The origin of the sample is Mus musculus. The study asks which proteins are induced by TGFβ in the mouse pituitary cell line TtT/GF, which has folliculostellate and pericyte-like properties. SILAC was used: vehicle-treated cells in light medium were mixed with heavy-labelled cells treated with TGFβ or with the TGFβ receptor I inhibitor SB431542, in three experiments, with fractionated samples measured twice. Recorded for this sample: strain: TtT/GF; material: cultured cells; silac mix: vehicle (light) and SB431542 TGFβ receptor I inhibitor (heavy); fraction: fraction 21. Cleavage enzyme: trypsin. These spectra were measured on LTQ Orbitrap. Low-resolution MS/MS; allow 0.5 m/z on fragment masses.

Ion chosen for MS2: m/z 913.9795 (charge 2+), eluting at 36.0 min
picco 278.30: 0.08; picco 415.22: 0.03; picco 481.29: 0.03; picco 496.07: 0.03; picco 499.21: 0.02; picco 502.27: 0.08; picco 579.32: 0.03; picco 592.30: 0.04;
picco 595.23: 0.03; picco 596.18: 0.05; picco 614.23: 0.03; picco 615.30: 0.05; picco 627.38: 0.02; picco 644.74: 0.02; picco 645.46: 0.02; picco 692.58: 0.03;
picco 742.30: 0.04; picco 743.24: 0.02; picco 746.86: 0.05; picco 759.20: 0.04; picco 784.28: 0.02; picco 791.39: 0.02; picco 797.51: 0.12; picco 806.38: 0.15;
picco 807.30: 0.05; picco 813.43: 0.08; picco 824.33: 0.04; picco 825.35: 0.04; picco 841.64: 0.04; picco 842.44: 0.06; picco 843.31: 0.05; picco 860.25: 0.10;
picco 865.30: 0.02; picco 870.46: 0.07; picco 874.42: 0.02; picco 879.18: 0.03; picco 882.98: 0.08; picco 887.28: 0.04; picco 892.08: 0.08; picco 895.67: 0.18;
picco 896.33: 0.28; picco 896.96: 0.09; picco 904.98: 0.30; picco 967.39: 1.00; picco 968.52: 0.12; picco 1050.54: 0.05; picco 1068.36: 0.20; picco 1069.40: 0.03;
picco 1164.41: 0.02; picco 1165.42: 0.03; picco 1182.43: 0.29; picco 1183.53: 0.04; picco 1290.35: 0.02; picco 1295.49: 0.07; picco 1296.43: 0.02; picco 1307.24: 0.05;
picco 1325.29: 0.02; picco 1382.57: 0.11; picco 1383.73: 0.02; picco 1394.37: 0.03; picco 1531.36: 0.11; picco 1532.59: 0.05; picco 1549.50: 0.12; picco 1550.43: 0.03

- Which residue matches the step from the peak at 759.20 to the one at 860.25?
  The spacing comes out at 101.05. That corresponds to threonine (T), residue mass 101.05.

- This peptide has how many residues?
  17 residues long.

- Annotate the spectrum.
  278.30 = y2 +PR(+6.02), 415.22 = y3 +H, 502.27 = y4 +S, 615.30 = y5 +L, 813.43 = y7 +PT, 967.39 = y9 +PG, 1068.36 = y10 +T, 1182.43 = y11 +N, 1295.49 = y12 +L, 1382.57 = y13 +S, 806.38 = y15^2 +TQ, 759.20 = b7, 860.25 = b8 +T, 1549.50 = b15, 1050.54 = y10-18, 1164.41 = y11-18, 1165.42 = y11-17, 797.51 = y15-18^2, 742.30 = b7-17, 904.98 = precursor-18^2, 743.24 = b7-17 13C, 968.52 = y9 13C, 1069.40 = y10 13C, 1183.53 = y11 13C, 1296.43 = y12 13C, 1383.73 = y13 13C, 1550.43 = b15 13C

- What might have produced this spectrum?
  SQTQSLNTPGPTLSHPR(+6.02) (prob. 0.99)

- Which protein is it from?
  Vinexin (Sorbs3, Q9R1Z8), residues 641 to 657.

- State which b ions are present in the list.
  b7, b8 and b15.

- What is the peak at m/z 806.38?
  The ion observed at m/z 806.38 is y15^2. It represents the last 15 residues (TQSLNTPGPTLSHPR), charge 2+.